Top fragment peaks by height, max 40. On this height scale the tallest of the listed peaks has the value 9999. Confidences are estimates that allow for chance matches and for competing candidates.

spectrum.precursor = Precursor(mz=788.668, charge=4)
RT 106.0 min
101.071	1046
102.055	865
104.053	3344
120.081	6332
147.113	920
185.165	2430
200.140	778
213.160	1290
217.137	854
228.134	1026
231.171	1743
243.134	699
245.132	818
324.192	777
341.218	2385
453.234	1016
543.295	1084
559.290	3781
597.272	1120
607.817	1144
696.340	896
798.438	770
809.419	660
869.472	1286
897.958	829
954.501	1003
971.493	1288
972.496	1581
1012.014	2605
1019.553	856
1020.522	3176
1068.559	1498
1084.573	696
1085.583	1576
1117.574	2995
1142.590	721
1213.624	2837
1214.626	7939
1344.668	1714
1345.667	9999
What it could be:
* IVQVTAADAFLDLIRNM(ox)FPPNLVEACFK [secure, 99%]
Mods: oxidation on M17
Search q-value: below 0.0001
Source protein: Excitatory amino acid transporter 1 (Slc1a3, P56564)
Residues: 161-188
Precursor neutral mass: 3150.643 Da
Ion assignments:
- 101.071: immonium Q
- 102.055: immonium E
- 104.053: immonium M
- 120.081: immonium F
- 147.113: y1
- 185.165: a2
- 200.140: internal VQ-CO
- 213.160: b2
- 228.134: internal VQ
- 324.192: b3-NH3
- 341.218: b3
- 453.234: y8-H2O^2
- 559.290: y10^2
- 597.272: y5
- 696.340: y6
- 798.438: b8
- 809.419: y7
- 869.472: b9
- 897.958: y15^2
- 954.501: y16^2
- 1012.014: y17^2
- 1020.522: y9
- 1068.559: y18^2
- 1117.574: y10

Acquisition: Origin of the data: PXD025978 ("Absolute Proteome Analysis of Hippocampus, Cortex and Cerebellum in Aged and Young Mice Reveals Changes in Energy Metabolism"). The origin of the sample is Mus musculus. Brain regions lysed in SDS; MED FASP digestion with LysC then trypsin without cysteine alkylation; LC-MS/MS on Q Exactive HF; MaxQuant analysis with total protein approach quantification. Sample conditions: strain: C57BL/10J; extract: SDS lysate, MED FASP LysC and trypsin digest. The digestion used trypsin. Instrument: Q Exactive HF (fragmentation by HCD).